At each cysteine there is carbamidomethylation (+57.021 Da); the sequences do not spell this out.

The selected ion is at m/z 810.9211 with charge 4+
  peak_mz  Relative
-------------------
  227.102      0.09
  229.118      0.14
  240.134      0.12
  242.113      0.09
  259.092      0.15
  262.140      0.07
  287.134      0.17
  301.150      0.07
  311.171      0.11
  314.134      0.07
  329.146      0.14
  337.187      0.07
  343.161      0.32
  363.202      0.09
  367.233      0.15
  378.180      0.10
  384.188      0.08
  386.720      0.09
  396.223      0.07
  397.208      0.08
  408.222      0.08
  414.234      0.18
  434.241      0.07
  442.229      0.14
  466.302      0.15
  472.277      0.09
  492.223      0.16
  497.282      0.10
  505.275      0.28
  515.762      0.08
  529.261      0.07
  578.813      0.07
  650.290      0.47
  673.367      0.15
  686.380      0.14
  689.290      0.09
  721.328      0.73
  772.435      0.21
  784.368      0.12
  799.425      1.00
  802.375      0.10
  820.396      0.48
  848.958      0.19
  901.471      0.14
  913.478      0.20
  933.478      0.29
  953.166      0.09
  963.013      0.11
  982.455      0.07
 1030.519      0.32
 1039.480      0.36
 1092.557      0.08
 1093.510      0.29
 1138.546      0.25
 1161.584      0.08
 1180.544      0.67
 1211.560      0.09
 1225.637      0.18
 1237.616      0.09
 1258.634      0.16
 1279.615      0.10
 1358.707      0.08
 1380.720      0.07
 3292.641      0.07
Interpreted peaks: {"497.282": "y5", "578.813": "y11^2+", "686.380": "y13^2+", "799.425": "y15^2+", "848.958": "y16^2+", "913.478": "y17^2+", "963.013": "y18^2+", "1225.637": "y23^2+", "1380.720": "y27^2+", "953.166": "y28^3+", "287.134": "b4", "384.188": "b5", "240.134": "int(AAP)", "242.113": "int(PSG)", "311.171": "int(PAAA)", "314.134": "int(PES)", "337.187": "int(AAPP)", "363.202": "int(APPP)", "397.208": "int(PAVE)", "408.222": "int(PPAAA)", "434.241": "int(PPPAA)", "442.229": "int(PESK)", "505.275": "int(PPPAAA)"}
Candidate: SGAAPPPAAAPAVEEVEVPESKPSGVYRPPGAR
Chance of being right: 90%
Monoisotopic mass: 3239.6575 Da
Error: -0.7 ppm
Matched intensity: 32%
Cleavages seen: 11 of 32
From protein: CDV3 homolog (CDV3, E6ZJ81)
Location: 122-154
Stretches of unproven order: S1-A4, P7-A10, P11-E15, P19-E20, S21-K22, P23-R28, P29-R33

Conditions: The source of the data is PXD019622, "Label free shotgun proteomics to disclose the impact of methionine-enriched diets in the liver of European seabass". The sample under study is from Dicentrarchus labrax. European seabass juveniles were fed plant-based diets with four dietary methionine levels (0.77%, 1%, 1.36% and 1.66% w/w; 1% is the reference diet) for 85 days in triplicate tanks. Liver proteomes of three fish per tank (nine per diet) were compared by label-free shotgun proteomics to assess the hepatic response to methionine supplementation. Recorded for this sample: material: liver; time: 85 days of feeding. The proteins had been digested by trypsin. MS/MS acquired on Q Exactive.